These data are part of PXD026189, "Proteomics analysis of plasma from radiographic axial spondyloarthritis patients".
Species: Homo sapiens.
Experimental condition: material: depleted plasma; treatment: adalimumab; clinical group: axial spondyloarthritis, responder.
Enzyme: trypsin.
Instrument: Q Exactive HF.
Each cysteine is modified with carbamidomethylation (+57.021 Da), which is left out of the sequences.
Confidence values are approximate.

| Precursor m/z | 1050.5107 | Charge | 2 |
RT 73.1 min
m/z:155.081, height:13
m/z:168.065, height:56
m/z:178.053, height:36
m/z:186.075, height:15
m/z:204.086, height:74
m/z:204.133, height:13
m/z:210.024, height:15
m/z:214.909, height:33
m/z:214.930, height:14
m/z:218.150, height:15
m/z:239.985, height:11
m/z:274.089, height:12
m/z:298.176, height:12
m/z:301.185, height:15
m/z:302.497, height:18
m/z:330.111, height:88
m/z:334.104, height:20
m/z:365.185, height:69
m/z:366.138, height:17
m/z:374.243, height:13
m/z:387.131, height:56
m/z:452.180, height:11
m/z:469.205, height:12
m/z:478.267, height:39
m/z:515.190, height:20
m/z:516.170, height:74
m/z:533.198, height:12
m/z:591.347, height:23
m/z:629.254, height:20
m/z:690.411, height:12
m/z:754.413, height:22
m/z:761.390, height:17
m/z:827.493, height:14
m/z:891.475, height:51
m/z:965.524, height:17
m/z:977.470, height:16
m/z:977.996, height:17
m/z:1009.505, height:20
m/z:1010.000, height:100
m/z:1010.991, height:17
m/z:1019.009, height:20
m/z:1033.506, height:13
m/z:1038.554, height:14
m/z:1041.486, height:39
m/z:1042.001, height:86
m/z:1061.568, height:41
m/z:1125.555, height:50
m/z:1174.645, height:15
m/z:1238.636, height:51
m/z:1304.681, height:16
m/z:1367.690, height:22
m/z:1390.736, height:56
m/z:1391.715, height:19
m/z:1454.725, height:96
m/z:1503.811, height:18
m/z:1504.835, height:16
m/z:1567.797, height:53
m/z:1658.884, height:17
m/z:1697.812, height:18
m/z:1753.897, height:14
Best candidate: QAM(ox)GELSELSFHYLIM(ox)AK (prob. 0.99)
Mods: oxidation on M3 and oxidation on M16; Error: +0.0 ppm; Explained intensity: 61%; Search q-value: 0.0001; Protein: Pregnancy zone protein (PZP, P20742); Observed mass: 2099.007 Da; Residues the ladder does not order: Q1-M3, G4-E5
Fragment annotation: y12 = 1454.725; b3-NH3 = 330.111; p-NH3++ = 1042.001; b5-NH3 = 516.170; y3 = 365.185; y12-CH4SO = 1390.736; b4-NH3 = 387.131; y13 = 1567.797; y7 = 891.475; y10 = 1238.636; y9 = 1125.555; y9-CH4SO = 1061.568; y4 = 478.267; p-H2O++ = 1041.486; y5 = 591.347; y6 = 754.413; y11 = 1367.690; b5-H2O = 515.190; internal-M(ox)GE = 334.104; b6-NH3 = 629.254; y13-CH4SO = 1503.811; b17++ = 977.470; y2 = 218.150; y3-CH4SO = 301.185; y15 = 1753.897; y8 = 1038.554; y6-CH4SO = 690.411; b5 = 533.198; b5-CH4SO = 469.205